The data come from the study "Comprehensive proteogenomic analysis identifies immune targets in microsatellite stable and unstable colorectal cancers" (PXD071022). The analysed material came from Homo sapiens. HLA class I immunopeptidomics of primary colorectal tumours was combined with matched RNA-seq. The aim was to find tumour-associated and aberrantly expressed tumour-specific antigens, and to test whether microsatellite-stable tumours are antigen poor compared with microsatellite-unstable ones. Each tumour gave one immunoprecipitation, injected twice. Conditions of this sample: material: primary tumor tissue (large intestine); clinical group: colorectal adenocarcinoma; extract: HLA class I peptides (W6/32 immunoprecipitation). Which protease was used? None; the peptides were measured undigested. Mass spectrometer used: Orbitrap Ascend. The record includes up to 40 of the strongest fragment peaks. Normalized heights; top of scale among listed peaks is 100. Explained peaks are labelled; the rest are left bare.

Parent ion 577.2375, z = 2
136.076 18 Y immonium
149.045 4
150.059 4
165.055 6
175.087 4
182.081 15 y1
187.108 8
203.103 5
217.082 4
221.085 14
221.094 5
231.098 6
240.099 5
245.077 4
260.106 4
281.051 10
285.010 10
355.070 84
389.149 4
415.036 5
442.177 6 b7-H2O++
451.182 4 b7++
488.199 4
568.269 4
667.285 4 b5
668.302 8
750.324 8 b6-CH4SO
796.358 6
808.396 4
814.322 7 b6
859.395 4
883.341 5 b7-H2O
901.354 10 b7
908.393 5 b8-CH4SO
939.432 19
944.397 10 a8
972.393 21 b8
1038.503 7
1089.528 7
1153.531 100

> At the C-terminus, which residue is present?
Tyrosine, symbol Y.

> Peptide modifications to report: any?
Yes, specifically oxidation on M6.

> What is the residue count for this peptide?
Length: 9 residues.

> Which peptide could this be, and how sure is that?
YERSMM(ox)SAY
Conf.: 95%

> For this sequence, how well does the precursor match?
The calculated m/z comes out at 577.2363, for an error of +2.1 ppm.

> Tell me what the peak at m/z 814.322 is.
m/z 814.322 is due to b6, that is, the first 6 residues (YERSMM), charge 1+.

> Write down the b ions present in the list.
b5, b6, b7 and b8.

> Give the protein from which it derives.
Protein SON (SON, P18583), residues 1037 to 1045.